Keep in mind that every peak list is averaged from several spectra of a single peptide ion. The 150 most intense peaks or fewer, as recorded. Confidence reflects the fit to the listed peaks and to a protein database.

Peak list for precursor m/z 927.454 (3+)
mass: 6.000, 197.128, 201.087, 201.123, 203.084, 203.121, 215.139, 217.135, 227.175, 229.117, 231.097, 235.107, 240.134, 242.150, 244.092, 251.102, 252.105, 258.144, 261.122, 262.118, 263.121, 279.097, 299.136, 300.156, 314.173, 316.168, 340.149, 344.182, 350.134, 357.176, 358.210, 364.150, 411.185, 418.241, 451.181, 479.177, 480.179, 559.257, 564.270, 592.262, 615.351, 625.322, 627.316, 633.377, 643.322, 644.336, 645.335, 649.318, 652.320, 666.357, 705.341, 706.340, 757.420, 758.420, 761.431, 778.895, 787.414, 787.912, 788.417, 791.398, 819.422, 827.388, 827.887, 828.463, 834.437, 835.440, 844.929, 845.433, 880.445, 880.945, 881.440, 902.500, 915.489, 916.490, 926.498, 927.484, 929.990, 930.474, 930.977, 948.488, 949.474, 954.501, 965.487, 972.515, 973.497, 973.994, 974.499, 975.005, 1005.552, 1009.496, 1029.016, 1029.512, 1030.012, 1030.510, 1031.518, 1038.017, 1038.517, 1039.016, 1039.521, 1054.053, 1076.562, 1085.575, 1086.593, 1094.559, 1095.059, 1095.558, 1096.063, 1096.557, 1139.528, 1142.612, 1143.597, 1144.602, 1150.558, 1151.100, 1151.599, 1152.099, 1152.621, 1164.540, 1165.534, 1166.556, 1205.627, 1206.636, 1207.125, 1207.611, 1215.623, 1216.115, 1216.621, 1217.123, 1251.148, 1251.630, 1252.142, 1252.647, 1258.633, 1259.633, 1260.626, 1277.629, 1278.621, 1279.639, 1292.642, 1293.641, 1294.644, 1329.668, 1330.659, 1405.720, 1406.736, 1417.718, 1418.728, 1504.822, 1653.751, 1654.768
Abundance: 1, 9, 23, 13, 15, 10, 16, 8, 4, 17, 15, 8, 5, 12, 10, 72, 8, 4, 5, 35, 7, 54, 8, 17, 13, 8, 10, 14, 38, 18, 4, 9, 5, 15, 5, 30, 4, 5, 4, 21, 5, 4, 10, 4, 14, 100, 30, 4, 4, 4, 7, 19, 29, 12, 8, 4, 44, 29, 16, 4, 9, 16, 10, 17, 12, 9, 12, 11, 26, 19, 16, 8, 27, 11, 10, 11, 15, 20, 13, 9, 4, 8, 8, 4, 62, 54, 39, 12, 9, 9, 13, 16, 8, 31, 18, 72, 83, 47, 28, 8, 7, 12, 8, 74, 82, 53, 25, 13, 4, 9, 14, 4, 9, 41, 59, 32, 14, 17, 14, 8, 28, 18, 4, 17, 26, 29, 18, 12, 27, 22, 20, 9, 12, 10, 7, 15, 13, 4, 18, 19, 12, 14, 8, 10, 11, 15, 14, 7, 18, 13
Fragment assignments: y5+ 633.377 | y6+ 761.431 | y8+ 1005.552 | y10+ 1205.627 | y12+ 1417.718 | y16++ 930.474 | y22++ 1251.630 | b2+ 279.097 | b3+ 350.134 | b4+ 479.177 | b5+ 592.262 | b6+ 705.341 | y11-NH3++ 652.320 | y13-H2O++ 778.895 | y17-NH3++ 965.487 | y21-NH3++ 1207.611 | a2+ 251.102 | a4+ 451.181 | a5+ 564.270 | int. SVA-H2O 240.134 | int. SVA 258.144 | int. AEL 314.173 | int. MLL 358.210 | int. YAE 364.150 | a2+ 13C 252.105 | b4+ 13C 480.179 | y16++ 13C 930.977 | y10+ 13C 1206.636 | y22++ 13C 1252.142 | y22++ 13C2 1252.647 | y12+ 13C 1418.728
Suggested sequence: DYAELLESVADR[Deamidated]PDAEMLQTMLLR
Confidence: 90%
Mods: citrullination on R12 | Molecular formula: C119H194N30O42S2 | Cleavages seen: 11 of 23 | Protein: Ribonuclease R (rnr, P21499) | Position in protein: 518-541

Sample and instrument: Organism(s): Escherichia coli. Fragmentation technique: HCD.